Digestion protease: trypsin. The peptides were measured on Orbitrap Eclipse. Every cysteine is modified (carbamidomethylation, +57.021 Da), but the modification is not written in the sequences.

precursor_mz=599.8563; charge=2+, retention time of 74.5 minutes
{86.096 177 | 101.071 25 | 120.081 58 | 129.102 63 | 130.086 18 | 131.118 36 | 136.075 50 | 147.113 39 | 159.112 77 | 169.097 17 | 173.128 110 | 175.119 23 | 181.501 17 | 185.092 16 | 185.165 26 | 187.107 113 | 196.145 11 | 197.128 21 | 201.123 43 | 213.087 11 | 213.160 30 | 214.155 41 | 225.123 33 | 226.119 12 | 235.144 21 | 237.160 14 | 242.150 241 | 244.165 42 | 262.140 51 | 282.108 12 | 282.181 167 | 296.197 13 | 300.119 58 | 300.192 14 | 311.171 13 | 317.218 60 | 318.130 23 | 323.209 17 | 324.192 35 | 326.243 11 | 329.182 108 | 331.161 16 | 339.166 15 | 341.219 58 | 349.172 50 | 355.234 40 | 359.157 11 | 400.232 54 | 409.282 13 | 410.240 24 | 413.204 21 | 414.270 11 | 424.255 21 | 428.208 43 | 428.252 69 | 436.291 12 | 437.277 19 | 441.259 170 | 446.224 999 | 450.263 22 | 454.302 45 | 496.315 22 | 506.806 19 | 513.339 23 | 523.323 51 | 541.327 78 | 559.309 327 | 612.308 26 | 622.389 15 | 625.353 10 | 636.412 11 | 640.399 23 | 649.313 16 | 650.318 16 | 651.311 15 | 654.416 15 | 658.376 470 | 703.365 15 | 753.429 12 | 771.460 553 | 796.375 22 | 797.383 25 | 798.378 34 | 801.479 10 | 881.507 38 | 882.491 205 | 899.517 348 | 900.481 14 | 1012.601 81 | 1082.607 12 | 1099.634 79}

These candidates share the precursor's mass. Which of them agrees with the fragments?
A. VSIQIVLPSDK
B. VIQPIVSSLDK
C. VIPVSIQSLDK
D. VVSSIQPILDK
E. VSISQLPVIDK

A
Ion types: b and y; matched: 16 for A, 5 for B, 6 for C, 3 for D and 9 for E.

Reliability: 99%
Assignments: 86.096 is immonium L/I | 101.071 is immonium Q | 129.102 is y1-H2O | 130.086 is y1-NH3 | 147.113 is y1 | 159.112 is a2 | 169.097 is b2-H2O | 173.128 is internal SI-CO | 185.092 is internal PS | 185.165 is internal IV-CO | 187.107 is b2 | 201.123 is internal SI | 213.160 is internal IV | 214.155 is internal IQ-CO | 242.150 is internal IQ | 262.140 is y2 | 282.108 is internal PSD-H2O | 282.181 is b3-H2O | 300.119 is internal PSD | 300.192 is b3 | 311.171 is internal SIQ-H2O | 326.243 is internal IVL | 329.182 is internal SIQ | 331.161 is y3-H2O | 341.219 is internal QIV | 349.172 is y3 | 355.234 is internal IQI | 410.240 is b4-H2O | 413.204 is internal LPSD | 428.252 is b4 | 441.259 is y8-H2O++ | 446.224 is y4 | 450.263 is y8++ | 454.302 is internal IQIV | 506.806 is y9++ | 523.323 is b5-H2O | 559.309 is y5 | 622.389 is b6-H2O | 640.399 is b6 | 658.376 is y6 | 771.460 is y7 | 881.507 is y8-H2O | 882.491 is y8-NH3 | 899.517 is y8 | 1012.601 is y9 | 1082.607 is y10-NH3 | 1099.634 is y10